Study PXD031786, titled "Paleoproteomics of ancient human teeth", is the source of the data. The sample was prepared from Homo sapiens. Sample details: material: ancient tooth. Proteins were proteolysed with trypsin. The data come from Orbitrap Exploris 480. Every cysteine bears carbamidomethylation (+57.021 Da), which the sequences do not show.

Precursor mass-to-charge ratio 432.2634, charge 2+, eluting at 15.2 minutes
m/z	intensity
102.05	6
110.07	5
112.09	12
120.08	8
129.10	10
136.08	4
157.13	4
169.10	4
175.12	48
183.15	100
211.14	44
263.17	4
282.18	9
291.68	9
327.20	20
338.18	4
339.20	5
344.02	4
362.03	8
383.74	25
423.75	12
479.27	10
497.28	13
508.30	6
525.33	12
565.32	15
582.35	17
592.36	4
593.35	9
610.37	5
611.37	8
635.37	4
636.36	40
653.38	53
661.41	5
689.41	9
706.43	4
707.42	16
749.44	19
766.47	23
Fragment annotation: y1+ 175.12 | y4+ 525.33 | y4++ 263.17 | y5+ 582.35 | y5++ 291.68 | y6+ 653.38 | y6++ 327.20 | y7+ 766.47 | y7++ 383.74 | b2+ 211.14 | b3+ 282.18 | b4+ 339.20 | b7+ 689.41 | y4-NH3+ 508.30 | y5-NH3+ 565.32 | y6-NH3+ 636.36 | y7-NH3+ 749.44 | a2+ 183.15 | a7+ 661.41 | precursor-NH3++ 423.75 | imm. R-NH3 112.09
Peptide: PLAGPPRR
Certainty: 99%
Matched intensity: 79%; Cleavages seen: 5 of 7; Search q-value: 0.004; From protein: Butyrophilin subfamily 1 member A1 (BTN1A1, Q13410); Location: 414-421; Species: Homo sapiens